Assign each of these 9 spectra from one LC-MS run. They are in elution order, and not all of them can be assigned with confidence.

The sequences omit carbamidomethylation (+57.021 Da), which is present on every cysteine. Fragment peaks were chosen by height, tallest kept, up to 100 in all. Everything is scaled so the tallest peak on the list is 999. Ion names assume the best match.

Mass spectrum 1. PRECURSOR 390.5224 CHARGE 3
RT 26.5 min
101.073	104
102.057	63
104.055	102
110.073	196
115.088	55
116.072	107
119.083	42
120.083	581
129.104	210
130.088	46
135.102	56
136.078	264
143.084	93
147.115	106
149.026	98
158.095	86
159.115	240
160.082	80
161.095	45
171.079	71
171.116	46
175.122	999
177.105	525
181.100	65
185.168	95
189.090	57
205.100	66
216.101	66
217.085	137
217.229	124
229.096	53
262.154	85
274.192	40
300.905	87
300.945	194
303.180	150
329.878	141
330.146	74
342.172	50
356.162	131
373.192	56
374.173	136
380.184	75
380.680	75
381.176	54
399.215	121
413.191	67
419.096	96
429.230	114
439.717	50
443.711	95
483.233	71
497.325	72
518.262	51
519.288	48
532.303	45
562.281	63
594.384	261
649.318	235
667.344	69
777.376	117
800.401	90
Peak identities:
m/z 175.12: y1+ +R
m/z 262.15: y2+ +S
m/z 399.22: y3+ +H
m/z 562.28: y4+ +Y
m/z 649.32: y5+ +S
m/z 777.38: y6+ +Q
m/z 439.72: y7++ +T
m/z 483.23: y8++ +S
m/z 205.10: b2+ +GF
m/z 158.10: y1-NH3+
m/z 380.18: y6-H2O++
m/z 380.68: y6-NH3++
m/z 177.11: a2+
m/z 161.10: int ST-CO
m/z 171.08: int ST-H2O
m/z 189.09: int ST
m/z 216.10: int QS
m/z 101.07: imm. Q
m/z 110.07: imm. H
m/z 120.08: imm. F
m/z 136.08: imm. Y
Putative peptide: GFSTQSYHSR
Estimated confidence: almost certain
Other candidates: none in contention

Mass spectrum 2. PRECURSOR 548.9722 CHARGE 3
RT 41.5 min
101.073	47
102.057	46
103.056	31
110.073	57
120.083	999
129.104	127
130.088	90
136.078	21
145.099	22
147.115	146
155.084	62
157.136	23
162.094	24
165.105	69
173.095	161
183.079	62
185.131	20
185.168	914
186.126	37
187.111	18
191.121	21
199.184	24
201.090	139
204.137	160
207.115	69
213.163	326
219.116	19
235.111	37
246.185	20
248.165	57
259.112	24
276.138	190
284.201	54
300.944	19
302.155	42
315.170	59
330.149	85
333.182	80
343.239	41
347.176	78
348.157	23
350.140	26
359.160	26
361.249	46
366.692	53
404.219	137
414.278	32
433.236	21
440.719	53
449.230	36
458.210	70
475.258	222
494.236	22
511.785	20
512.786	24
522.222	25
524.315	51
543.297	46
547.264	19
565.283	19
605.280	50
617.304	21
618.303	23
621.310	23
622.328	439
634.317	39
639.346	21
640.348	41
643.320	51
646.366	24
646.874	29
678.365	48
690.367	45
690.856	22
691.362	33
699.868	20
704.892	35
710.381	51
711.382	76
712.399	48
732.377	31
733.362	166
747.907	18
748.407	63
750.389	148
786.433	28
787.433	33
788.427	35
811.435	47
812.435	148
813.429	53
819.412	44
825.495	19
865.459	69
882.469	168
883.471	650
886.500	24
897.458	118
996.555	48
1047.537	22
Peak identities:
m/z 147.12: y1+ +K
m/z 246.19: y2+ +V
m/z 825.50: y7+
m/z 543.30: b5+
m/z 690.37: b6+ +F
m/z 819.41: b7+ +E
m/z 643.32: b11++
m/z 699.87: b12++ +I
m/z 129.10: y1-H2O+
m/z 130.09: y1-NH3+
m/z 634.32: b11-H2O++
m/z 690.86: b12-H2O++
m/z 102.06: imm. E
m/z 110.07: imm. H
m/z 120.08: imm. F
m/z 691.36: b12-H2O++ iso1
Putative peptide: ARVESFELDHTIVK picked at isotope +1
Estimated confidence: highly likely
Other candidates: none in contention

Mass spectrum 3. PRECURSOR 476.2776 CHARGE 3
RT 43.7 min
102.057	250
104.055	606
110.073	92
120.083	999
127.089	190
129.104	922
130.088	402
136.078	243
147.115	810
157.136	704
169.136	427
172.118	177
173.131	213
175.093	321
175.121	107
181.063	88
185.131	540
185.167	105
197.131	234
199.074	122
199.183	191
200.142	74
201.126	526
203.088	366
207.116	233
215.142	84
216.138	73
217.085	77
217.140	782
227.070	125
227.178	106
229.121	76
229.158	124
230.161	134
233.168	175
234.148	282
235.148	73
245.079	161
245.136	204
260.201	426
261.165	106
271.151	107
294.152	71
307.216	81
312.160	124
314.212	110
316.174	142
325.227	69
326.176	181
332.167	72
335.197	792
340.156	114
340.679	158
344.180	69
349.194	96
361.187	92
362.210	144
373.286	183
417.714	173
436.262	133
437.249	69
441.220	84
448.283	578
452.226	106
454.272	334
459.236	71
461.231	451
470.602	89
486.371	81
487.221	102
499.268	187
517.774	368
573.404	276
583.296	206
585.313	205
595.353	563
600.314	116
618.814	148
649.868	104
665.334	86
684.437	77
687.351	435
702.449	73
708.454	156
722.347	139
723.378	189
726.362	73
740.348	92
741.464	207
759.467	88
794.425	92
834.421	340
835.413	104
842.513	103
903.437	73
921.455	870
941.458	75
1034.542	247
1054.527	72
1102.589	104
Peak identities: no assignments
Putative peptide: unassigned

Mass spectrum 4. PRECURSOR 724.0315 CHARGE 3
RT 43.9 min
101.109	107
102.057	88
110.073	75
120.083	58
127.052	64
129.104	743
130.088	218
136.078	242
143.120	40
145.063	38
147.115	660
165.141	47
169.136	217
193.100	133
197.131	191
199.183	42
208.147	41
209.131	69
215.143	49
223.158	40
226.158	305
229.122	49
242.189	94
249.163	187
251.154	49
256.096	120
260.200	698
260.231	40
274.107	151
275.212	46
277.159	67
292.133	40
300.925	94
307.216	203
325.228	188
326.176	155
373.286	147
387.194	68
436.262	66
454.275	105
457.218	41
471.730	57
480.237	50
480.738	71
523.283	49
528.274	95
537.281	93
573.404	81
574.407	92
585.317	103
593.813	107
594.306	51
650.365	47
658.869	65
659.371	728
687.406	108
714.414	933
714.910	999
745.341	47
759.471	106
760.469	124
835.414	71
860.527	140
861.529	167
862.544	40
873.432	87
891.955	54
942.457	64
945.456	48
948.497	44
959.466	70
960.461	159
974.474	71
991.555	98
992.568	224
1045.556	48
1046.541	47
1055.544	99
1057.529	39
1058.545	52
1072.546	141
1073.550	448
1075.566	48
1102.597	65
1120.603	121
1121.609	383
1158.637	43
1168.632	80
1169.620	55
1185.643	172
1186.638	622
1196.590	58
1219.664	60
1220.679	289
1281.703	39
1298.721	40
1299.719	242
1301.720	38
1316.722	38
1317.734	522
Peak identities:
m/z 147.12: y1+ +K
m/z 275.21: y2+ +K
m/z 687.41: y6+
m/z 1102.60: y10+
m/z 835.41: y14++
m/z 891.96: y15++ +I
m/z 948.50: y16++ +I
m/z 145.06: b2+ +GS
m/z 274.11: b3+ +E
m/z 387.19: b4+ +I
m/z 129.10: y1-H2O+
m/z 130.09: y1-NH3+
m/z 1185.64: y11-CH4SO+
m/z 127.05: b2-H2O+
m/z 256.10: b3-H2O+
m/z 101.11: imm. K
m/z 102.06: imm. E
m/z 136.08: imm. Y
m/z 1186.64: y11-CH4SO+ iso1
Putative peptide: GSEIIYQEM[+15.9949]GLNMPESVKK picked at isotope +1
Estimated confidence: about even
Other candidates: GSEIIYQEMGLNM[+15.9949]PESVKK picked at isotope +1 [less likely]
Positional isomers that this scan does not fully resolve.

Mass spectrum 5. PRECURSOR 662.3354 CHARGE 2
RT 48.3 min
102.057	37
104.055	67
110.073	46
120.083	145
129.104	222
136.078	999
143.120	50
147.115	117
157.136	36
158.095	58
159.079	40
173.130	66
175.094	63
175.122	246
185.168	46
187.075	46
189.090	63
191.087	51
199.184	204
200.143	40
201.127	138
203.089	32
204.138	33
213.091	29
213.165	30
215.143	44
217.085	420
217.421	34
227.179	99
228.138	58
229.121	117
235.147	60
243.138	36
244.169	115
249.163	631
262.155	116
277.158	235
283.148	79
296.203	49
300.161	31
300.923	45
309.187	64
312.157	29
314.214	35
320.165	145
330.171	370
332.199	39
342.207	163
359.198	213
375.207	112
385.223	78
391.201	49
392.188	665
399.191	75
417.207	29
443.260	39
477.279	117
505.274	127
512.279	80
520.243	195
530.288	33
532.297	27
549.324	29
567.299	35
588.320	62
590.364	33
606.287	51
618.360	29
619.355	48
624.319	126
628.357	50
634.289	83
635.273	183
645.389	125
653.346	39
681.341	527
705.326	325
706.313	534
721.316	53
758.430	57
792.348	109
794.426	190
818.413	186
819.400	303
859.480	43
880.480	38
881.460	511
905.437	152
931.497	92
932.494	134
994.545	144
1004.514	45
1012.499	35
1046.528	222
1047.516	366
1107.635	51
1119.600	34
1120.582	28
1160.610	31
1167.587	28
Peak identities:
m/z 175.12: y1+ +R
m/z 262.16: y2+ +S
m/z 391.20: y3+ +E
m/z 520.24: y4+ +E
m/z 635.27: y5+ +N[+0.9840]
m/z 706.31: y6+ +A
m/z 819.40: y7+ +I
m/z 932.49: y8+ +L
m/z 1047.52: y9+ +D
m/z 1160.61: y10+ +L
m/z 277.16: b2+ +YL
m/z 392.19: b3+ +D
m/z 505.27: b4+ +L
m/z 618.36: b5+ +I
m/z 158.10: y1-NH3+
m/z 249.16: a2+
m/z 477.28: a4+
m/z 590.36: a5+
m/z 300.16: int IAN[+0.9840]
m/z 342.21: int LDL
m/z 102.06: imm. E
m/z 136.08: imm. Y
Putative peptide: YLDLIAN[+0.9840]EESR
Estimated confidence: almost certain
Other candidates: none in contention

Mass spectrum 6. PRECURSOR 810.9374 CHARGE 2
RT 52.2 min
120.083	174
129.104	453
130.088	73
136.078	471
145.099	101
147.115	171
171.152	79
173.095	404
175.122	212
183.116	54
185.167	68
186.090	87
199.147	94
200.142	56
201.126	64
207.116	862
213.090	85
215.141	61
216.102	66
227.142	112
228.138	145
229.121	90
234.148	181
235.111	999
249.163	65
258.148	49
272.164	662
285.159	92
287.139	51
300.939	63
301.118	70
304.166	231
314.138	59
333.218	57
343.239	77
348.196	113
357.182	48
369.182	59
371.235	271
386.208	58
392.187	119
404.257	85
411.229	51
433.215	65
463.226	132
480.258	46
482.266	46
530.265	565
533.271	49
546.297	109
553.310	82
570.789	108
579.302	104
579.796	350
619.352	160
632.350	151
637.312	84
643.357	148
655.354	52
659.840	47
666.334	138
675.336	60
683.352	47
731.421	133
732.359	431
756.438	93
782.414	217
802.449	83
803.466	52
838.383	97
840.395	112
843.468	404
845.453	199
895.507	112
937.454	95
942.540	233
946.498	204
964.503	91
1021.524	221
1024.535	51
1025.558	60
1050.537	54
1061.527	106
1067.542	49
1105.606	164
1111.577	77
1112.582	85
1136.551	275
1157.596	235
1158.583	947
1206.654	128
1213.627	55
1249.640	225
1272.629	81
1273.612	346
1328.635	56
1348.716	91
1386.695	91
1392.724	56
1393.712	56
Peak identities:
m/z 147.12: y1+ +K
m/z 411.23: y3+ +TY
m/z 482.27: y4+ +A
m/z 553.31: y5+ +A
m/z 964.50: y8+ +PWQ
m/z 1021.52: y9+ +G
m/z 1136.55: y10+ +D
m/z 1249.64: y11+ +I
m/z 1348.72: y12+ +V
m/z 173.10: b2+ +TA
m/z 272.16: b3+ +V
m/z 371.24: b4+ +V
m/z 129.10: y1-H2O+
m/z 130.09: y1-NH3+
m/z 946.50: y8-H2O+
m/z 1050.54: b10-NH3+
m/z 145.10: a2+
m/z 343.24: a4+
m/z 136.08: imm. Y
Putative peptide: TAVVIDGPWQAATYK picked at isotope +1
Estimated confidence: almost certain
Other candidates: none in contention
Probably mixed in: LNGETYVSLIPEER, 2+, precursor 810.42. Ions: y1+ 175.12, b2+ 228.14, b3+ 285.16, y2+ 304.17, y4+ 530.27, y6+ 756.44, y7+ 843.47, y8+ 942.54, y9+ 1105.61, y10+ 1206.65, y12+ 1392.72

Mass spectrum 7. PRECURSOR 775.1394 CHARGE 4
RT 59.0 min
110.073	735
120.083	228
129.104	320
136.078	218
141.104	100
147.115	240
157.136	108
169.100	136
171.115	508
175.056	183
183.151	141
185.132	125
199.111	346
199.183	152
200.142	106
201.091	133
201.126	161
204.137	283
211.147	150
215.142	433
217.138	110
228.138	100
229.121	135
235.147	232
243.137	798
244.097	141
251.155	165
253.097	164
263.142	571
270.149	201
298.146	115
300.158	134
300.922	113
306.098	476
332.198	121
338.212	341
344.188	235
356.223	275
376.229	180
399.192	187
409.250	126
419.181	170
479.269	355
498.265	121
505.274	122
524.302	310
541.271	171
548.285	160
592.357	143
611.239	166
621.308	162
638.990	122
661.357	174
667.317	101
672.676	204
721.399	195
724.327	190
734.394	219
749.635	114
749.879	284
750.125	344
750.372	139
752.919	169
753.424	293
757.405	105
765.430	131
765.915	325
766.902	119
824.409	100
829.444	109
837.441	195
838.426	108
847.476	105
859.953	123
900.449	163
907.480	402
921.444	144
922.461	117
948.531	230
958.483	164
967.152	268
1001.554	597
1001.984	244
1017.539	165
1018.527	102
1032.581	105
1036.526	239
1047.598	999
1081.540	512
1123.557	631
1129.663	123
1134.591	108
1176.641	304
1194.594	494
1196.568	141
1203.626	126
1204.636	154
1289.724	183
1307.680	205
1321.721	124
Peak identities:
m/z 147.12: y1+ +K
m/z 611.24: y5+
m/z 724.33: y6+ +L
m/z 1081.54: y9+ +PFL
m/z 541.27: y9++
m/z 1196.57: y10+ +D
m/z 667.32: y11++ +H
m/z 199.11: b2+ +TP
m/z 270.15: b3+ +A
m/z 399.19: b4+ +E
m/z 498.27: b5+ +V
m/z 548.29: b10++
m/z 672.68: b18+++
m/z 829.44: b22+++
m/z 129.10: y1-H2O+
m/z 1017.54: y9-CH4SO+
m/z 171.12: a2+
m/z 110.07: imm. H
m/z 120.08: imm. F
Putative peptide: TPAEVEAFIHPTEEVIHDPFLLSDM[+15.9949]DK picked at isotope +1
Estimated confidence: highly likely
Other candidates: none in contention

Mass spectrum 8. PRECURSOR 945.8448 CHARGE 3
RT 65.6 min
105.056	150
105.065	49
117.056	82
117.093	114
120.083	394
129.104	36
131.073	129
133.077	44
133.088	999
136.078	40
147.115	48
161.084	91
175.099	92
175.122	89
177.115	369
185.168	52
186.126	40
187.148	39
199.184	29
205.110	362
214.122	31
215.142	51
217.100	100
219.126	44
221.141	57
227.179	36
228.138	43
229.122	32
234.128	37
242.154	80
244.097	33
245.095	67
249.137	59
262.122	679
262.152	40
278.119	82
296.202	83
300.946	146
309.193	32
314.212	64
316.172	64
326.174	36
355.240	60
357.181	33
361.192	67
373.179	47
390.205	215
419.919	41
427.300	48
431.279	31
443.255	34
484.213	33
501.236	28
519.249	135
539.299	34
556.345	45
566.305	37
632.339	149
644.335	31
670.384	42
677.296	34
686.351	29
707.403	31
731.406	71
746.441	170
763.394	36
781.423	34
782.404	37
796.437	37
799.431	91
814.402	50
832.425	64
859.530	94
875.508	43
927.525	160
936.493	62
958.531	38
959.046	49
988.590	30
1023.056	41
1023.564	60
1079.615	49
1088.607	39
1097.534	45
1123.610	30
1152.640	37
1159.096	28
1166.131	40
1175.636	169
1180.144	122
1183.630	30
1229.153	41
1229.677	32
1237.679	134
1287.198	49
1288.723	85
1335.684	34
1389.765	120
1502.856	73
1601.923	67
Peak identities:
m/z 175.12: y1+ +R
m/z 431.28: y3+ +QK
m/z 746.44: y6+ +PFA
m/z 859.53: y7+ +L
m/z 1088.61: y9+ +ND
m/z 1175.64: y10+ +S
m/z 1288.72: y11+ +I
m/z 1389.77: y12+ +T
m/z 1502.86: y13+ +L
m/z 1601.92: y14+ +V
m/z 1023.06: y18++
m/z 1079.62: y19++ +L
m/z 1180.14: y22++ +GGS
m/z 1237.68: y23++ +D
m/z 1287.20: y24++ +V
m/z 262.12: b2+ +FN
m/z 361.19: b3+ +V
m/z 677.30: b7+
m/z 1229.15: y23-NH3++
m/z 245.10: b2-NH3+
m/z 234.13: a2+
m/z 296.20: int VLT-H2O
m/z 314.21: int VLT
m/z 316.17: int PFA
m/z 326.17: int DLP
m/z 357.18: int LEN
m/z 427.30: int VLTI
m/z 120.08: imm. F
m/z 1023.56: y18++ iso1
Putative peptide: FNVDGGSLENTVVLTISNDLPFAQKR picked at isotope +1
Estimated confidence: almost certain
Other candidates: none in contention

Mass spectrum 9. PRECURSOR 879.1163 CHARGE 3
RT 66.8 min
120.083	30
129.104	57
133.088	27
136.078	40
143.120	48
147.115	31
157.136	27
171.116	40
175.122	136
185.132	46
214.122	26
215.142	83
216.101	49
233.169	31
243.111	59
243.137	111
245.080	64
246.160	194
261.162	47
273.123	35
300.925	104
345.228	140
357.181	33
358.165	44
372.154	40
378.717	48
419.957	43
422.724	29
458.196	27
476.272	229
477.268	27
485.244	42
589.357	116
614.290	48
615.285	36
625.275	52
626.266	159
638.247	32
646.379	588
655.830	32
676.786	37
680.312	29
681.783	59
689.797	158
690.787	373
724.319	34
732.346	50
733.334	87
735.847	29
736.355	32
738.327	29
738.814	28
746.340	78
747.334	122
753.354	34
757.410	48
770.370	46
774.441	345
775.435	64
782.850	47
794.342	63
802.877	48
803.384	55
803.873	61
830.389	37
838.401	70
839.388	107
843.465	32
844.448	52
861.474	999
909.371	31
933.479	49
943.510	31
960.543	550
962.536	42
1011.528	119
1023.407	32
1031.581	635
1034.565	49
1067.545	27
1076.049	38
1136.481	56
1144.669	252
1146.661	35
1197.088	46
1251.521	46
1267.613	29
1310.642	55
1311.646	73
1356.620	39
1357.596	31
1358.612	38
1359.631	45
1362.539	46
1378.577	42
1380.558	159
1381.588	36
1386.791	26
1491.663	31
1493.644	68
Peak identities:
m/z 175.12: y1+ +R
m/z 246.16: y2+ +A
m/z 345.23: y3+ +V
m/z 476.27: y4+ +M
m/z 589.36: y5+ +L
m/z 646.38: y6+ +G
m/z 774.44: y7+ +Q
m/z 861.47: y8+ +S
m/z 960.54: y9+ +V
m/z 1031.58: y10+ +A
m/z 1144.67: y11+ +L
m/z 1386.79: y13+ +EI
m/z 933.48: y17++
m/z 1011.53: y19++ +GV
m/z 1076.05: y20++ +E
m/z 1197.09: y22++ +NQ
m/z 243.14: b2+ +IE
m/z 357.18: b3+ +N
m/z 485.24: b4+ +Q
m/z 614.29: b5+ +E
m/z 770.37: b7+ +GV
m/z 1378.58: b12+
m/z 1491.66: b13+ +I
m/z 757.41: y7-NH3+
m/z 843.47: y8-H2O+
m/z 844.45: y8-NH3+
m/z 422.72: y8-NH3++
m/z 943.51: y9-NH3+
m/z 1067.55: y20-NH3++
m/z 753.35: b7-NH3+
m/z 215.14: a2+
m/z 143.12: int AV-CO
m/z 157.14: int LA-CO
m/z 171.12: int AV
m/z 185.13: int LA
m/z 216.10: int SQ
m/z 243.11: int NQ
m/z 245.08: int DE
m/z 273.12: int SQG
m/z 358.17: int IDE
m/z 372.15: int ENQ
Putative peptide: IENQEGVDNIDEILAVSQGLMVAR plus a sodium ion in place of a proton (+21.982 Da), site not determined
Estimated confidence: highly likely
Other candidates: none in contention

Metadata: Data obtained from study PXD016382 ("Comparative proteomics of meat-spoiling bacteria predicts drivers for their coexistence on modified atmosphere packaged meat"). Sample details: material: bacterial cells; medium: meat simulation medium; time: exponential growth phase. The proteins had been digested by trypsin. For these measurements the instrument was Q Exactive HF-X and fragmentation was done by HCD.